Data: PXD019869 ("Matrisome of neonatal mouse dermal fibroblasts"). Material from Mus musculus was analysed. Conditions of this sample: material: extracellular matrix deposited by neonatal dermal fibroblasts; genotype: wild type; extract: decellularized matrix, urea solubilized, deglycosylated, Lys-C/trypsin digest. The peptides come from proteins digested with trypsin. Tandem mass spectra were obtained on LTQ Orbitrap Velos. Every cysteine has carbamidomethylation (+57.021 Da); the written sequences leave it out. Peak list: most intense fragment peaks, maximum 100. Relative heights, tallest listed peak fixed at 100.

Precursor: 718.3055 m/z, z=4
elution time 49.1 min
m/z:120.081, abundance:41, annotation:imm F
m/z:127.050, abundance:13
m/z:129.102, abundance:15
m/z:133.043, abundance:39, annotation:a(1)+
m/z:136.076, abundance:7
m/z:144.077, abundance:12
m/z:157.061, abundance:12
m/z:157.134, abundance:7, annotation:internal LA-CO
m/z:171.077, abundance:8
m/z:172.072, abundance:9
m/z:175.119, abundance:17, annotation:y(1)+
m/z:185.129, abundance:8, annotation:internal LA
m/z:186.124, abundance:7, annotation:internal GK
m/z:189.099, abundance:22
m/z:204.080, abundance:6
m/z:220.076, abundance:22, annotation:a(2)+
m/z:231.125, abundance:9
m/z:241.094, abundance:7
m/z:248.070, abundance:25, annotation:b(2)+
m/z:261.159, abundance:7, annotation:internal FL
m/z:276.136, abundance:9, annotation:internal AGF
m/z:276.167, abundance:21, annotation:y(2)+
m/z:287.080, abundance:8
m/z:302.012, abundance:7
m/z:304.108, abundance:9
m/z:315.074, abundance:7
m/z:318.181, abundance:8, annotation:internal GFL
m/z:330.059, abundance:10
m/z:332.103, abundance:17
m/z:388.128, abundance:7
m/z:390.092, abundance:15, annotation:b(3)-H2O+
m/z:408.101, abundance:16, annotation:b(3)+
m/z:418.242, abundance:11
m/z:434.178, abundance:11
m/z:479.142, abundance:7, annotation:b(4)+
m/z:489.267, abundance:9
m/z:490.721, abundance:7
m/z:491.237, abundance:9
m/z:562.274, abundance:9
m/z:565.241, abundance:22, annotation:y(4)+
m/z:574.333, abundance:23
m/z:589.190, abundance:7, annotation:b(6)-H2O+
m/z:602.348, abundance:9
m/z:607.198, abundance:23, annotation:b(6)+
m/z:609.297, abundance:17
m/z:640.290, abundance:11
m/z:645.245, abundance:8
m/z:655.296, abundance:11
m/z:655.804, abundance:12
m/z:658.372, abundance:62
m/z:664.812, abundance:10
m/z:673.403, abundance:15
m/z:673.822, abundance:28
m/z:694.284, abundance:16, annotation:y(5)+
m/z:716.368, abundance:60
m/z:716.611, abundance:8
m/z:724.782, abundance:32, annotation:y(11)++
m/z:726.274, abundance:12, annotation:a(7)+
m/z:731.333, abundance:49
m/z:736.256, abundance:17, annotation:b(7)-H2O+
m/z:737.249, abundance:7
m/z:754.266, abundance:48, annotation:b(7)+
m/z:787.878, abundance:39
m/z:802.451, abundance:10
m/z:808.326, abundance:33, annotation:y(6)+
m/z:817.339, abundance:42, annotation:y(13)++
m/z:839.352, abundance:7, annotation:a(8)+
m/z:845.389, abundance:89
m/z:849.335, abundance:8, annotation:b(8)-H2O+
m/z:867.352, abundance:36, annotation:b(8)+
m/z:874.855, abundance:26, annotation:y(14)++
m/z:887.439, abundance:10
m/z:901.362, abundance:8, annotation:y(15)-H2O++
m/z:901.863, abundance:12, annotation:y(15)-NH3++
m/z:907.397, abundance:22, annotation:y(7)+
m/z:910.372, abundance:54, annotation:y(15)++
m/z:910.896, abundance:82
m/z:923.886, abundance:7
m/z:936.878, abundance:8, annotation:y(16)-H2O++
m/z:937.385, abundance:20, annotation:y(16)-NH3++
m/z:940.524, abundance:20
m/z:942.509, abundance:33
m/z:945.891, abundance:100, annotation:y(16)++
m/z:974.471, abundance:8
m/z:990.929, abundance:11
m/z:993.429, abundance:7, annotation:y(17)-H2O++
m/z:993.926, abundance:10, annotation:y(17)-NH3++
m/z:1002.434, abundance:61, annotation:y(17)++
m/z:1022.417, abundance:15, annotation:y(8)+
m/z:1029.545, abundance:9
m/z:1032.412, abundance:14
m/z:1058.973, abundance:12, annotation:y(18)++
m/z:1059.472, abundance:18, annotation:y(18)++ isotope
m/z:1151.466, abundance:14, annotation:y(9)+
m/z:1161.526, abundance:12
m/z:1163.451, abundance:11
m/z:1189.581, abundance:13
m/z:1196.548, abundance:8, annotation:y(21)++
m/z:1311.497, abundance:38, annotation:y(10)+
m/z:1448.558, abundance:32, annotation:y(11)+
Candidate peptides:
  CSCAAGFLLAADGKHCEDVNECETR (prob. 0.99)
Elemental formula: C114H180N36O43S4
Precursor mass error: +1.4 ppm
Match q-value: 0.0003
Organism: Mus musculus
Measured neutral mass: 2869.193 Da
Residues whose order the peaks leave open: C1-S2, A5-G6, G13-K14, C22-E23